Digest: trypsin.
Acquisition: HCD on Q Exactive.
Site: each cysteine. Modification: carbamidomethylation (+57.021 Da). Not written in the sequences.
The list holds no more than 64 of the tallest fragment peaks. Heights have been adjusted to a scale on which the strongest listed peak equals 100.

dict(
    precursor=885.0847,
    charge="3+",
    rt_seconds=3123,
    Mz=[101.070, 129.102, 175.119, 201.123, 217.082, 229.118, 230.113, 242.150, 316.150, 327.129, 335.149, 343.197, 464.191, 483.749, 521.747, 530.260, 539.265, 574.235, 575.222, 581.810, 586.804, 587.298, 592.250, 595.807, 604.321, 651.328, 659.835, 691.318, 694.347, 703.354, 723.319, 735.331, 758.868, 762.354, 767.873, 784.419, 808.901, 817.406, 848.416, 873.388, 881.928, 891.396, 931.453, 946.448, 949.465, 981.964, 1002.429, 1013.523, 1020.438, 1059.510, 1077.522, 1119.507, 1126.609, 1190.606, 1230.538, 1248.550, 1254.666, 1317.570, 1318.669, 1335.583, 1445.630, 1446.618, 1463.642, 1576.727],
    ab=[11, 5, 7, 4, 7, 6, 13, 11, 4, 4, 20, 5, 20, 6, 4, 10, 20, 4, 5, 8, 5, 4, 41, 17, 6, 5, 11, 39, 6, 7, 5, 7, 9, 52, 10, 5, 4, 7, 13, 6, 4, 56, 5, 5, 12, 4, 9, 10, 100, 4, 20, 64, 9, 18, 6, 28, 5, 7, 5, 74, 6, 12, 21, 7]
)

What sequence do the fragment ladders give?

The precursor ion at m/z 885.0847 carries charge 3+, so its neutral mass is 2652.232 Da.

y ions in order from the C-terminus, measured from water plus a proton (19.018):
y1 175.119: +156.101 = R
y2 335.149: +160.030 = C(+57.02)
y3 464.191: +129.042 = E
y4 592.250: +128.059 = Q
y5 691.318: +99.068 = V
y6 762.354: +71.036 = A
y7 891.396: +129.042 = E
y8 1020.438: +129.042 = E
y9 1119.507: +99.069 = V
y10 1248.550: +129.043 = E
y11 1335.583: +87.033 = S
y12 1463.642: +128.059 = Q
y13 1576.727: +113.085 = L/I
How far from the last y ion to MH+? 1076.51 = an unread stretch

b ladder, starting at 1.007 for a proton, read from the N-terminus:
b 735.331: +734.324 = an unread stretch
b 848.416: +113.085 = L/I
b 949.465: +101.049 = T
b 1077.522: +128.057 = Q
b 1190.606: +113.084 = L/I
b 1318.669: +128.063 = Q

Reading, N- to C-terminus: <gap 734.324>LTQLQSEVEEAVQECR (unresolved stretches are given as masses). L = Leu or Ile.

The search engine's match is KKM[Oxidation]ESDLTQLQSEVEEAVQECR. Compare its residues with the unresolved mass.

The gap of 734.324 is KKM[Oxidation]ESD, calculated 734.327.
Calculated mass 2652.237 Da; observed 2652.232 Da.

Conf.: secure, 99%
Fragment ions: 101.070 = Imm-Q, 129.102 = b2++, 175.119 = y1, 201.123 = int(DL-CO), 217.082 = int(ES), 229.118 = int(DL), 230.113 = int(TQ), 242.150 = int(QL), 316.150 = int(SDL), 335.149 = y2, 343.197 = int(LTQ), 464.191 = y3, 530.260 = b9-H2O++, 539.265 = b9++, 574.235 = y4-H2O, 575.222 = y4-NH3, 586.804 = b10-H2O++, 587.298 = b10-NH3++, 592.250 = y4, 595.807 = b10++, 651.328 = b11-NH3++, 659.835 = b11++, 691.318 = y5, 694.347 = b12-H2O++, 703.354 = b12++, 723.319 = y12-H2O++, 735.331 = b6, 758.868 = b13-H2O++, 762.354 = y6, 767.873 = b13++, 784.419 = b7-CH4SO, 808.901 = b14-NH3++, 817.406 = b14++, 848.416 = b7, 873.388 = y7-H2O, 881.928 = b15++, 891.396 = y7, 931.453 = b8-H2O, 946.448 = b16++, 949.465 = b8, 981.964 = b17++, 1002.429 = y8-H2O, 1013.523 = b9-CH4SO, 1020.438 = y8, 1059.510 = b9-H2O, 1077.522 = b9, 1119.507 = y9, 1126.609 = b10-CH4SO, 1190.606 = b10, 1230.538 = y10-H2O, 1248.550 = y10, 1254.666 = b11-CH4SO, 1317.570 = y11-H2O, 1318.669 = b11, 1335.583 = y11, 1445.630 = y12-H2O, 1446.618 = y12-NH3, 1463.642 = y12, 1576.727 = y13